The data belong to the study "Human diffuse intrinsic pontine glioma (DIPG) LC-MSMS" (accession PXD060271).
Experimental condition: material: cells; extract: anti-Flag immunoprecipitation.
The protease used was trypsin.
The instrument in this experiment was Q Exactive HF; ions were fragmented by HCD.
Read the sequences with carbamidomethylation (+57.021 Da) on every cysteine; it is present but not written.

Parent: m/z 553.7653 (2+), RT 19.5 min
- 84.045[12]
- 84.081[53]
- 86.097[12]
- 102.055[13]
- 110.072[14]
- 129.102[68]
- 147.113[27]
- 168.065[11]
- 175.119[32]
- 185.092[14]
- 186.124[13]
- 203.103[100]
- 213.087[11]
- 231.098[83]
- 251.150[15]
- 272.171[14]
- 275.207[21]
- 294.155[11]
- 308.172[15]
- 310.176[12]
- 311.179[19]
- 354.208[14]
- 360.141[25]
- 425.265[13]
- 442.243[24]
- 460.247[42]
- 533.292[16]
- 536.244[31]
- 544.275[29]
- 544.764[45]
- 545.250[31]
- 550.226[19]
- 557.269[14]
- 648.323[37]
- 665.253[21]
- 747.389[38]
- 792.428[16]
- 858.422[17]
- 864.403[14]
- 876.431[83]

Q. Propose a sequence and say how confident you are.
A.
1. TEEVDEEKK, probability 99%

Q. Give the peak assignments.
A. a2 at 203.10, b2 at 231.10, y7 at 876.43, y1-H2O at 129.10, immonium K-NH3 at 84.08, precursor-H2O^2 at 544.76, y6 at 747.39, y5 at 648.32, precursor-NH3^2 at 545.25, y1 at 147.11, b3 at 360.14, y2 at 275.21, y7-H2O at 858.42, y4 at 533.29, immonium E at 102.06, immonium E-H2O at 84.05, b2-H2O at 213.09

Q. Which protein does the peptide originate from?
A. Tyrosine-protein kinase BAZ1B (BAZ1B, Q9UIG0), residues 1130 to 1138.

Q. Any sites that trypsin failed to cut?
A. 1 (after K8).

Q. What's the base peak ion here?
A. The ion a2 gives the peak at m/z 203.103; it corresponds to the first 2 residues (TE), charge 1+, minus CO.